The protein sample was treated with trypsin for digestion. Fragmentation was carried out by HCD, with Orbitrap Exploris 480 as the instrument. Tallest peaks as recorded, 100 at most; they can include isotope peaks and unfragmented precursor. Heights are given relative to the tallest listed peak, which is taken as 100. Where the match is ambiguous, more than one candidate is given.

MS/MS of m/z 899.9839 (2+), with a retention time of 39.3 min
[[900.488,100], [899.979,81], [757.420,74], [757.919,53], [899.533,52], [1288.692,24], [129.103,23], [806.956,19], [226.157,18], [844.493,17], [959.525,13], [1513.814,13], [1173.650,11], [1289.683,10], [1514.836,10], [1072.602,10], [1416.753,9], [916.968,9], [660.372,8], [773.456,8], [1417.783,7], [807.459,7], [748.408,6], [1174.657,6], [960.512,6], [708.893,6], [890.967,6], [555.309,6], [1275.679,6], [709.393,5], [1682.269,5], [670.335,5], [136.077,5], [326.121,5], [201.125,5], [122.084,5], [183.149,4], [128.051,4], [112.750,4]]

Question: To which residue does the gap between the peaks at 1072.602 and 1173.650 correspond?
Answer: The gap is 101.048, which matches threonine (T), residue mass 101.048.

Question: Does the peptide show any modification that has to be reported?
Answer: No, none to report.

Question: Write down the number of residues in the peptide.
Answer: A total of 17 residues.

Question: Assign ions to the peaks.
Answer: 660.372 = y6; 773.456 = y7 +L; 844.493 = y8 +A; 959.525 = y9 +D; 1072.602 = y10 +L; 1173.650 = y11 +T; 1288.692 = y12 +D; 1416.753 = y13 +K; 708.893 = y13^2+; 1513.814 = y14 +P; 757.420 = y14^2+; 806.956 = y15^2+ +V; 748.408 = y14-H2O^2+; 890.967 = prec-H2O^2+; 226.157 = internal PK; 709.393 = y13^2+ iso1; 757.919 = y14^2+ iso1; 807.459 = y15^2+ iso1; 1174.657 = y11 iso1

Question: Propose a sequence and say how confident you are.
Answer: {"ADVPKDTLDALLETAAR": "secure, 99%"}